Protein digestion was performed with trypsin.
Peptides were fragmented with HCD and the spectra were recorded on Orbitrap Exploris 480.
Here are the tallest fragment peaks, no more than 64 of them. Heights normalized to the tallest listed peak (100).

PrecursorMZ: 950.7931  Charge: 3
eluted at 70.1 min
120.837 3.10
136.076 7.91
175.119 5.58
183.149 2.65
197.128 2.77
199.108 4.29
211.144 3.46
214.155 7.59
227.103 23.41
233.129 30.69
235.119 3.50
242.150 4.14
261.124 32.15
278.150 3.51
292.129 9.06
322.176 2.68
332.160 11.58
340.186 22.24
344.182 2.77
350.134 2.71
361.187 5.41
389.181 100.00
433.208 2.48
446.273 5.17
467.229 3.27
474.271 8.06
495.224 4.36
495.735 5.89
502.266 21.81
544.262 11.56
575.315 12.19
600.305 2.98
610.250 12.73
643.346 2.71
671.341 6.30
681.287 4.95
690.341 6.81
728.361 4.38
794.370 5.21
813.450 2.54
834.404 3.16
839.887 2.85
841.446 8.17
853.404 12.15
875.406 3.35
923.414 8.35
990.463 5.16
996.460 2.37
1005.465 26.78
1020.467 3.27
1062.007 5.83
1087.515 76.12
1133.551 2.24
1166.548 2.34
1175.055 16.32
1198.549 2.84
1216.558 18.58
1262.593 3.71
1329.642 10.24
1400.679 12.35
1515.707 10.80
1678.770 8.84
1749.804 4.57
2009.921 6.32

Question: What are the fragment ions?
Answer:
175.119: y1 +R
446.273: y4 +ATV
575.315: y5 +E
690.341: y6 +D
853.404: y7 +Y
990.463: y8 +H
495.735: y8^2+
1087.515: y9 +P
544.262: y9^2+
1216.558: y10 +E
1329.642: y11 +L
1400.679: y12 +A
1515.707: y13 +D
1678.770: y14 +Y
839.887: y14^2+
1749.804: y15 +A
875.406: y15^2+
2009.921: y17 +PY
1005.465: y17^2+
1062.007: y18^2+ +L
1175.055: y20^2+ +PE
261.124: b2 +PY
389.181: b3 +Q
502.266: b4 +L
728.361: b6 +PE
841.446: b7 +L
1198.549: y10-H2O
996.460: y17-H2O^2+
1166.548: y20-NH3^2+
233.129: a2
361.187: a3
474.271: a4
813.450: a7
183.149: internal LP-CO
199.108: internal PE-CO
211.144: internal LP
214.155: internal QL-CO
227.103: internal PE
235.119: internal PH
242.150: internal QL
292.129: internal YQ
322.176: internal LPE-H2O
332.160: internal PYA
340.186: internal LPE
350.134: internal AYD
495.224: internal PYAY
600.305: internal PELPY
610.250: internal PYAYD
671.341: internal PELPYA
681.287: internal PYAYDA
136.076: Imm-Y

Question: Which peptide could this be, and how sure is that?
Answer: PYQLPELPYAYDALEPHYDEATVR
Assignment confidence: firm, 99%